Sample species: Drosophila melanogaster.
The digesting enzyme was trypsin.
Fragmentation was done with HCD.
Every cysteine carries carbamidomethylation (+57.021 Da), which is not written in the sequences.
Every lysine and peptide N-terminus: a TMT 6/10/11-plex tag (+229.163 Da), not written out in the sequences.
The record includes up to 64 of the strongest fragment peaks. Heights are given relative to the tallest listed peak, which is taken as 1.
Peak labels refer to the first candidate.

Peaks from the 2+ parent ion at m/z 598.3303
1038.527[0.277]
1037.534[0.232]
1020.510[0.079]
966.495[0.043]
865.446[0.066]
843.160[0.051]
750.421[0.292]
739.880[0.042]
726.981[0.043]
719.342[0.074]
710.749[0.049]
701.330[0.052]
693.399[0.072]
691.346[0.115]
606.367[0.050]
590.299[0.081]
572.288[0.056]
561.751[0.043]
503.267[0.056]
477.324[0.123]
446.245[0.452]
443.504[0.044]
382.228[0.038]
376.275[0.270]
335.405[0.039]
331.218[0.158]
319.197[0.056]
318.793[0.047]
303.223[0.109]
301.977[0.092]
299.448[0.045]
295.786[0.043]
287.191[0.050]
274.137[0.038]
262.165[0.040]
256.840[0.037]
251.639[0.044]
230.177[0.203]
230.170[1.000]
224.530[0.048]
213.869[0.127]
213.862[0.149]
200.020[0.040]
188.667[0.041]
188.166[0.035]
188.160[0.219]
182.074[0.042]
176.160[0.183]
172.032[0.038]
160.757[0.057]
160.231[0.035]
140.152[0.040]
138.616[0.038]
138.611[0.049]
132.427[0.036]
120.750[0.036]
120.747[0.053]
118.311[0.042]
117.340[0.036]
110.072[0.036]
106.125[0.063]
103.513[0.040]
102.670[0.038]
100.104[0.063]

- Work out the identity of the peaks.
  376.275 (y1 +K), 477.324 (y2 +T), 606.367 (y3 +E), 693.399 (y4 +S), 750.421 (y5 +G), 865.446 (y6 +D), 331.218 (b1 +T), 446.245 (b2 +D), 503.267 (b3 +G), 590.299 (b4 +S), 719.342 (b5 +E), 572.288 (b4-H2O), 701.330 (b5-H2O), 303.223 (a1), 691.346 (a5), 230.170 (cleaved tag)

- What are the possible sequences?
  TDGSETK
Assignment confidence: confident